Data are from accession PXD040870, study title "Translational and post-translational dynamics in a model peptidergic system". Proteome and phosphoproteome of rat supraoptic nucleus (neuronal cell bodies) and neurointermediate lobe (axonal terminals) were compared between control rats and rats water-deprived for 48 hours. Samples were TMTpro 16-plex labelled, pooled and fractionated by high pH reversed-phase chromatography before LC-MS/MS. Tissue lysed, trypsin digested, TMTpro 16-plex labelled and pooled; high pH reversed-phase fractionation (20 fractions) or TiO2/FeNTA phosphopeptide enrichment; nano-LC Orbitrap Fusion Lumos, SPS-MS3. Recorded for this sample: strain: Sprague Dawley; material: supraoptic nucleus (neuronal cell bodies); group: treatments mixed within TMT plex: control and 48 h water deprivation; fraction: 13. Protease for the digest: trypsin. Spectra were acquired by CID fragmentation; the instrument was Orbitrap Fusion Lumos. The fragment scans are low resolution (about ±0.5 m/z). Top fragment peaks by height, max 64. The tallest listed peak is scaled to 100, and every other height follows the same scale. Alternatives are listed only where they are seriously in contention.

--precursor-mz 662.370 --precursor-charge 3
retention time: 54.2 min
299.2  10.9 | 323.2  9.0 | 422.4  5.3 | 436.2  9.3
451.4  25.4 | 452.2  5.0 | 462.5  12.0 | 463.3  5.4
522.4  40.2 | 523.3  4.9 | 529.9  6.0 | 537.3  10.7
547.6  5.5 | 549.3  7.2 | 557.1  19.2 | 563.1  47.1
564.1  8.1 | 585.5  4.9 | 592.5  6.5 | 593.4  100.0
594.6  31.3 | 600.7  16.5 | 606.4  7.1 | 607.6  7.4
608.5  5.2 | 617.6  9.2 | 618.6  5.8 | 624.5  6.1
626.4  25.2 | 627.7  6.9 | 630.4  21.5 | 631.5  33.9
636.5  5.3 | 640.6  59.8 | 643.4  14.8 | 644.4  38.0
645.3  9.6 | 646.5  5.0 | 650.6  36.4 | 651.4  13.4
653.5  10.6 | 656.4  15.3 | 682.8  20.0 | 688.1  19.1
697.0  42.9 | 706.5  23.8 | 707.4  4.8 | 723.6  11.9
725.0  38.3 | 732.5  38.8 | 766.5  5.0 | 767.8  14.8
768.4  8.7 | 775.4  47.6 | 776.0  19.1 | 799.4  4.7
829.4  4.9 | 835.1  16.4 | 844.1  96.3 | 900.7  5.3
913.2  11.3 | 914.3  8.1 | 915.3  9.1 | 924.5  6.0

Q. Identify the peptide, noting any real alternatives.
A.
#1 NAIHTYVQAGSHIAAK(tmtpro) [0.99]

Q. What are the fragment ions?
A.
299.2,b3
422.4,y5++
436.2,b4
451.4,y1
452.2,y1 iso1
522.4,y2
523.3,y2 iso1
529.9,y8++
537.3,b5
563.1,y13+++ or b11-H2O++
593.4,y3
594.6,y3 iso1
631.5,b12-H2O++
640.6,b12++
643.4,y10++
656.4,precursor-H2O+++
688.1,b13-H2O++
697.0,b13++
706.5,y4
707.4,y4 iso1
723.6,b14-H2O++
725.0,y11++
732.5,b14++
767.8,b15++
775.4,y12++
799.4,b7
844.1,y13++
900.7,y14++